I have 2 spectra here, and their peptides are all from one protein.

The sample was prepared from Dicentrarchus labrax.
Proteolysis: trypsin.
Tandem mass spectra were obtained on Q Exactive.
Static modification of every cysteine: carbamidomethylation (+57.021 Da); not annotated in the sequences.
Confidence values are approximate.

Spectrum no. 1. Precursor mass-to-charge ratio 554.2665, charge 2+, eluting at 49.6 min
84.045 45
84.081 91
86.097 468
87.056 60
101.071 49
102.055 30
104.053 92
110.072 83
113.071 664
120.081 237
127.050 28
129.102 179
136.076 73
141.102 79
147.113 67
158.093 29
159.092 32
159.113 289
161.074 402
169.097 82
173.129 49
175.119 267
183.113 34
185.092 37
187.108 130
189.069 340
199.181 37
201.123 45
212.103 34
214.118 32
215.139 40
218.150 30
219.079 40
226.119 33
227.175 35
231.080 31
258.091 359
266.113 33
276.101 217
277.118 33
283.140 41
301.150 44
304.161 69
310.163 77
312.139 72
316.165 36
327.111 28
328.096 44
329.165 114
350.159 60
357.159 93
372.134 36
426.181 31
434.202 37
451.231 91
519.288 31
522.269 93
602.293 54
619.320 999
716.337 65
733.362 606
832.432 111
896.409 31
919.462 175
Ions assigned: 84.045 [immonium E-H2O], 87.056 [immonium N], 102.055 [immonium E], 104.053 [immonium M], 120.081 [immonium F], 141.102 [PA-CO internal], 158.093 [y1-NH3], 159.113 [SV-CO internal], 161.074 [a2], 169.097 [PA internal], 175.119 [y1], 187.108 [SV internal], 189.069 [b2], 212.103 [NP internal], 214.118 [VN internal], 219.079 [MS internal], 258.091 [b3-H2O], 276.101 [b3], 277.118 [FE internal], 283.140 [NPA internal], 301.150 [SVN internal], 304.161 [y2], 310.163 [y5 2+], 316.165 [PAF internal], 357.159 [b4-H2O], 434.202 [y3-NH3], 451.231 [y3], 522.269 [y4], 602.293 [y5-NH3], 619.320 [y5], 716.337 [y6-NH3], 733.362 [y6], 832.432 [y7], 919.462 [y8]
Leading candidate: GMSVNPAFER (near certain, 99%)

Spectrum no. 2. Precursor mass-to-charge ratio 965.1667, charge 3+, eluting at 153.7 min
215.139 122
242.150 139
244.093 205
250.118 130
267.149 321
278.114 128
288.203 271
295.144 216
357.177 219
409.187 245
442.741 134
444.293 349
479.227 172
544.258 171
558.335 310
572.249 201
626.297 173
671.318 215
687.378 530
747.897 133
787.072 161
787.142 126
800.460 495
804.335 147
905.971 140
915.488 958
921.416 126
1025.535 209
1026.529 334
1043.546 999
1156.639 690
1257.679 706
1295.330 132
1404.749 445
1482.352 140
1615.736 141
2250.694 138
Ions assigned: 215.139 [TL internal], 242.150 [LQ internal], 244.093 [QD internal], 250.118 [NY-CO internal], 267.149 [a2], 278.114 [NY internal], 288.203 [y2], 295.144 [b2], 357.177 [LQD internal], 409.187 [b3], 444.293 [y4], 544.258 [a4], 558.335 [y5], 572.249 [b4], 671.318 [b5], 687.378 [y6], 800.460 [y7], 915.488 [y8], 921.416 [b7], 1025.535 [y9-H2O], 1026.529 [y9-NH3], 1043.546 [y9], 1156.639 [y10], 1257.679 [y11], 1404.749 [y12]
Leading candidate: FFNYVSYLIGGEVFTLQDIENGVLR (near certain, 99%)

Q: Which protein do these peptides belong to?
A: DEP domain-containing protein (zgc:152951, A0A8C4DD34).

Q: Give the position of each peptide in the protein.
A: GMSVNPAFER (267-276), FFNYVSYLIGGEVFTLQDIENGVLR (328-352).

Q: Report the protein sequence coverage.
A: Out of 493 residues, 35; that is 7%.